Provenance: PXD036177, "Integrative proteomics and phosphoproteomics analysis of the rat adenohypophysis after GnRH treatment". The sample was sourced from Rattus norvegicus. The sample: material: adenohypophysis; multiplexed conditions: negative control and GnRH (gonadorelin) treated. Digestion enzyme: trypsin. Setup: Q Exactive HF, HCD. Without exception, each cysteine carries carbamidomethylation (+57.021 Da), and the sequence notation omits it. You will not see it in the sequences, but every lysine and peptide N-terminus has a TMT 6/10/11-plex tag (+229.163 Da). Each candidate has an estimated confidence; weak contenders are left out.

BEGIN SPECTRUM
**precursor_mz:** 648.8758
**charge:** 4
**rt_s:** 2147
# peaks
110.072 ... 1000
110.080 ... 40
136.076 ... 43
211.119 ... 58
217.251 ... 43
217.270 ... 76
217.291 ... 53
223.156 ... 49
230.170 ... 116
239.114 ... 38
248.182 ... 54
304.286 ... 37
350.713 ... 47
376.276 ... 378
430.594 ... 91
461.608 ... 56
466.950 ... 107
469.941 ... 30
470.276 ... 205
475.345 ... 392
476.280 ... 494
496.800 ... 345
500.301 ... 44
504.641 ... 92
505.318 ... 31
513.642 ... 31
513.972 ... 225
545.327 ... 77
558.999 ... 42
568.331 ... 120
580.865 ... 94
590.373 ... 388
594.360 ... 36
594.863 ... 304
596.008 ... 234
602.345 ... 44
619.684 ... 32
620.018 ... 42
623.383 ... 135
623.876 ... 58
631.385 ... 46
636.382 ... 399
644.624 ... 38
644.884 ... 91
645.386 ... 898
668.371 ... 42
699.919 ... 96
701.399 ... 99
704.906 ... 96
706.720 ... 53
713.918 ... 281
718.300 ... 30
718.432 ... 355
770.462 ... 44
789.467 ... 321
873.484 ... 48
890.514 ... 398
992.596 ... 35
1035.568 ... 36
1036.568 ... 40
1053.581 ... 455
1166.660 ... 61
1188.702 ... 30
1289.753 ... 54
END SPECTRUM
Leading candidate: KGSFNPVTHIYTAQDVK
Probability correct: 0.99
Molecular formula: C110[13C]12H193N26[15N]3O32 | Monoisotopic mass: 2591.4680 Da | Mass error: +2.3 ppm | Intensity explained: 79% | Bonds covered: 12 of 16
Fragment matches: 110.07 H immonium, 136.08 Y immonium, 211.12 int(TH-CO), 230.17 cleaved tag, 239.11 int(TH), 350.71 y4-H2O 2+, 376.28 y1, 475.35 y2, 476.28 b9 3+, 496.80 b5 2+, 513.97 b10 3+, 545.33 b6 2+, 568.33 b11 3+, 590.37 y3, 594.86 b7 2+, 636.38 b8-H2O 2+, 644.62 parent-NH3 4+, 645.39 b8 2+, 668.37 b14 3+, 701.40 y4-NH3, 704.91 b9-H2O 2+, 706.72 b15 3+, 713.92 b9 2+, 718.43 y4, 770.46 b10 2+, 789.47 y5, 873.48 y6-NH3, 890.51 y6, 992.60 b5, 1035.57 y7-H2O, 1036.57 y7-H2O 13C, 1053.58 y7, 1166.66 y8, 1289.75 b8